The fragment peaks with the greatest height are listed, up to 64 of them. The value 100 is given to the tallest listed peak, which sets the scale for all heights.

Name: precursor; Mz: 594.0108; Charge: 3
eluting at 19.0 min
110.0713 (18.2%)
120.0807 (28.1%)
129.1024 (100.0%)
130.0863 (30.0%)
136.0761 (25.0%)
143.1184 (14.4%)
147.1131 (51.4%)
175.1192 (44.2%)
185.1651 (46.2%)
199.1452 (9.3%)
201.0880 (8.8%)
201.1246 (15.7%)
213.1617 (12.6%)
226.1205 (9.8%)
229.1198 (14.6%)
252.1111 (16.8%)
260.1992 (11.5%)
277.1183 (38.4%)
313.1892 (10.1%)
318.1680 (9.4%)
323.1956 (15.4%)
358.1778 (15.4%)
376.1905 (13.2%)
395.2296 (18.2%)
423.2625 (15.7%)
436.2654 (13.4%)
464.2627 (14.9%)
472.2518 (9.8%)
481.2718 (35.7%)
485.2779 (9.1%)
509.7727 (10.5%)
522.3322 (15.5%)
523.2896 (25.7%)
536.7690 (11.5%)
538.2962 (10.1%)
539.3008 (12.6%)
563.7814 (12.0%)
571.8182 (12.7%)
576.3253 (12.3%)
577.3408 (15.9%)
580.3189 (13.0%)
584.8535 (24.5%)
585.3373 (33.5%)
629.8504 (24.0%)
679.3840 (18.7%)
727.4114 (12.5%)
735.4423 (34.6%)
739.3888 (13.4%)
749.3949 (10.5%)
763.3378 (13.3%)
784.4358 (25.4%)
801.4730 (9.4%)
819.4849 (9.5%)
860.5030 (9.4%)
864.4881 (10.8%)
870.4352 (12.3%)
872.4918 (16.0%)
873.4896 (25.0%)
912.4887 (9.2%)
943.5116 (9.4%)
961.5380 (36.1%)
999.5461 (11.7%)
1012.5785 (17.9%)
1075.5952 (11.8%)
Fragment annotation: [(147.11, "y1 +K"), (260.20, "y2 +I"), (423.26, "y3 +Y"), (522.33, "y4 +V"), (735.44, "y6 +NV"), (864.49, "y7 +E"), (961.54, "y8 +P"), (481.27, "y8++"), (1075.60, "y9 +N"), (538.30, "y9++"), (727.41, "y12++ +HIK"), (485.28, "y12+++"), (784.44, "y13++ +N"), (213.16, "b2 +LV"), (464.26, "b4 +NH"), (577.34, "b5 +I"), (819.48, "b7 +KN"), (523.29, "b9++ +PE"), (580.32, "b10++ +N"), (629.85, "b11++ +V"), (679.38, "b12++ +V"), (129.10, "y1-H2O"), (130.09, "y1-NH3"), (943.51, "y8-H2O"), (801.47, "b7-H2O"), (185.17, "a2"), (436.27, "a4"), (199.15, "int. VV"), (252.11, "int. NH"), (313.19, "int. NVV"), (110.07, "imm H"), (136.08, "imm Y")]
Top candidate: LVNHIKNPENVVYIK
Match confidence: 99%
Alternatives: none close
PTMs: none | Chemical formula: C82H134N22O22 | Calculated monoisotopic mass: 1779.0043 Da | Mass error: +3.5 ppm | Backbone bonds with an ion: 13 of 14 | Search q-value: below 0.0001 | Protein: Tungsten containing formylmethanofruran dehydrogenase subunit C-related protein (MMP0070, Q6M147) | Position in protein: 62-76 | Protein's organism: Methanococcus maripaludis | Precursor neutral mass: 1779.011 Da | Stretches of unproven order: L1-V2

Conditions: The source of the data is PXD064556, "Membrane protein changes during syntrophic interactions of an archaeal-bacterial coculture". Species in the dataset: Nitratidesulfovibrio vulgaris str. Hildenborough and Methanococcus maripaludis S2. Sample details: treatment: monoculture; material: whole cells; medium: CCMA medium, anaerobic, 37 °C; time: stationary phase. Peptides were produced with trypsin as the protease. Instrument and fragmentation method: Orbitrap Exploris 480, HCD.